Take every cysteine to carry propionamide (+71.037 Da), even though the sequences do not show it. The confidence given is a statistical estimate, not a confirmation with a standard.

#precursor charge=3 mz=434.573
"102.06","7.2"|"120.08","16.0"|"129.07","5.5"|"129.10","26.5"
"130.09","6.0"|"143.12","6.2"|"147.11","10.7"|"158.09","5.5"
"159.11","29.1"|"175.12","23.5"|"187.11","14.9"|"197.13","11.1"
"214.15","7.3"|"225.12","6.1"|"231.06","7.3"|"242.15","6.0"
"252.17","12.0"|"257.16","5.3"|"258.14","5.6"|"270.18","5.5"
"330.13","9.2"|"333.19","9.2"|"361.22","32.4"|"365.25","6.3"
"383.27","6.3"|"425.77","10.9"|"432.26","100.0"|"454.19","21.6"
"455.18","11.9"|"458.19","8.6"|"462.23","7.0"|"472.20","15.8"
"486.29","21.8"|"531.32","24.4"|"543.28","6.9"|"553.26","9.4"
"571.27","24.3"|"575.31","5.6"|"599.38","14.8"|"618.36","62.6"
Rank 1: QIDDVLSVASVR
Estimated probability: 99%
Also possible: none
Modified residues: none; Formula: C55H96N16O20; Monoisotopic mass: 1300.6987 Da; Matched intensity: 69%; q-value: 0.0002; Source protein: Aldo-keto reductase family 1 member A1 (AKR1A1, Q3ZCJ2); Species: Bos taurus; Precursor neutral mass: 1300.697 Da; Residues the ladder does not order: Q1-I2, S10-V11
Assigned peaks:
"102.06","7.2" "?"|"120.08","16.0" "?"|"129.07","5.5" "?"|"129.10","26.5" "?"
"130.09","6.0" "?"|"143.12","6.2" "?"|"147.11","10.7" "?"|"158.09","5.5" "y1-NH3"
"159.11","29.1" "internal SV-CO"|"175.12","23.5" "y1"|"187.11","14.9" "internal SV"|"197.13","11.1" "?"
"214.15","7.3" "a2"|"225.12","6.1" "b2-NH3"|"231.06","7.3" "internal DD"|"242.15","6.0" "b2"
"252.17","12.0" "?"|"257.16","5.3" "y2-NH3"|"258.14","5.6" "internal SVA"|"270.18","5.5" "?"
"330.13","9.2" "internal DDV"|"333.19","9.2" "?"|"361.22","32.4" "y3"|"365.25","6.3" "?"
"383.27","6.3" "?"|"425.77","10.9" "?"|"432.26","100.0" "y4"|"454.19","21.6" "b4-H2O"
"455.18","11.9" "b4-NH3"|"458.19","8.6" "?"|"462.23","7.0" "?"|"472.20","15.8" "b4"
"486.29","21.8" "?"|"531.32","24.4" "y5"|"543.28","6.9" "a5"|"553.26","9.4" "b5-H2O"
"571.27","24.3" "b5"|"575.31","5.6" "?"|"599.38","14.8" "?"|"618.36","62.6" "y6"

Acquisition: Species: Bos taurus. Experimental condition: strain: German Holstein; material: kidney cortex and medulla; medium: total mixed ration, 15% crude protein. Protease for the digest: trypsin. Acquisition instrument: Q Exactive HF.